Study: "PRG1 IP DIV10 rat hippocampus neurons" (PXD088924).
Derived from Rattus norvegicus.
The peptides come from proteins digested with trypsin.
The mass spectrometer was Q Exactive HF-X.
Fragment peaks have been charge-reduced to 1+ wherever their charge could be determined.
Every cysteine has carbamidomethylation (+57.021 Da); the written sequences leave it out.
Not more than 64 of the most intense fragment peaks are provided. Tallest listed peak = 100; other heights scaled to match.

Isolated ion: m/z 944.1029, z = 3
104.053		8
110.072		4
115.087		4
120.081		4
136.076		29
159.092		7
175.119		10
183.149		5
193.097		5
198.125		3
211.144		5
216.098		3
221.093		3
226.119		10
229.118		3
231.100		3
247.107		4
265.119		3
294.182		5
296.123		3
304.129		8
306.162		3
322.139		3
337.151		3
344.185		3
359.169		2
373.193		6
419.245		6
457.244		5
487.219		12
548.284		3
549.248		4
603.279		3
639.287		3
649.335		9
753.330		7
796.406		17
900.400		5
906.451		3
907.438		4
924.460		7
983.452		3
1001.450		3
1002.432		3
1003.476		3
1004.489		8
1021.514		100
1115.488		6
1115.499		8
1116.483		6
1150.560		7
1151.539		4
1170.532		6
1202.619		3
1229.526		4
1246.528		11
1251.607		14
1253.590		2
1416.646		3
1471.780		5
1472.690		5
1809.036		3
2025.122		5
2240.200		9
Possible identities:
- LDWSHNFTNMLGYTEPQFTELMR (prob. 99%)
Calculated monoisotopic mass: 2829.2891 Da
Intensity explained: 75%
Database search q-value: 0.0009
Neutral mass: 2829.287 Da
Order not shown by the fragments: L1-D2, W3-H5, L11-G12
Marked peaks: 104.053 (M immonium) | 110.072 (H immonium) | 120.081 (F immonium) | 136.076 (Y immonium) | 159.092 (W immonium) | 175.119 (y1) | 193.097 (int GY-CO) | 198.125 (int PQ-CO) | 216.098 (int TN) | 221.093 (int GY) | 226.119 (int PQ) | 229.118 (b2) | 231.100 (int TE) | 247.107 (int YT-H2O) | 265.119 (int YT) | 304.129 (int GYT-H2O) | 306.162 (y2) | 322.139 (int GYT) | 419.245 (y3) | 548.284 (y4) | 549.248 (b9-H2O++) | 603.279 (int PQFTE) | 639.287 (b5) | 649.335 (y5) | 753.330 (b6) | 796.406 (y6) | 900.400 (b7) | 906.451 (y7-H2O) | 907.438 (y7-NH3) | 924.460 (y7) | 983.452 (b8-H2O) | 1001.450 (b8) | 1004.489 (y8-NH3) | 1021.514 (y8) | 1115.488 (b9) | 1116.483 (b9 M+1) | 1150.560 (y9) | 1246.528 (b10) | 1251.607 (y10) | 1416.646 (b12)